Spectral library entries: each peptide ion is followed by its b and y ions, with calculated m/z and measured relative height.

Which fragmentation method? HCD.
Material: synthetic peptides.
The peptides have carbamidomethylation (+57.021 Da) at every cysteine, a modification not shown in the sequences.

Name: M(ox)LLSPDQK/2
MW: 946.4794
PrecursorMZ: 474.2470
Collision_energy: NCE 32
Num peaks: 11
147.113 264 y(1)
244.129 43 y(4)^2
261.127 627 b(2)
275.171 700 y(2)
374.211 448 b(3)
390.198 169 y(3)
461.243 69 b(4)
487.251 999 y(4)
574.283 884 y(5)
687.367 818 y(6)
800.451 128 y(7)

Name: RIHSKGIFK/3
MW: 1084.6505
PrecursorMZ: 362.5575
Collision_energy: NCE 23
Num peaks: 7
147.113 999 y(1)
340.204 689 b(6)^2
340.211 689 y(6)^2
407.251 817 b(3)
464.287 863 y(4)
470.280 924 b(8)^2
592.382 344 y(5)

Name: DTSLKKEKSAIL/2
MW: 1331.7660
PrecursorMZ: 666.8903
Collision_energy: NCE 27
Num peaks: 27
132.102 7 y(1)
217.082 23 b(2)
245.186 46 y(2)
304.114 17 b(3)
316.223 3 y(3)
403.255 9 y(4)
417.198 16 b(4)
458.795 12 y(8)^2
465.766 13 b(8)^2
509.282 15 b(9)^2
515.337 16 y(9)^2
531.350 15 y(5)
544.801 150 b(10)^2
545.293 49 b(5)
558.853 58 y(10)^2
601.343 999 b(11)^2
609.377 153 y(11)^2
660.393 21 y(6)
673.388 18 b(6)
788.488 54 y(7)
802.430 20 b(7)
916.583 36 y(8)
930.525 25 b(8)
1017.557 10 b(9)
1029.667 6 y(9)
1088.595 24 b(10)
1116.699 7 y(10)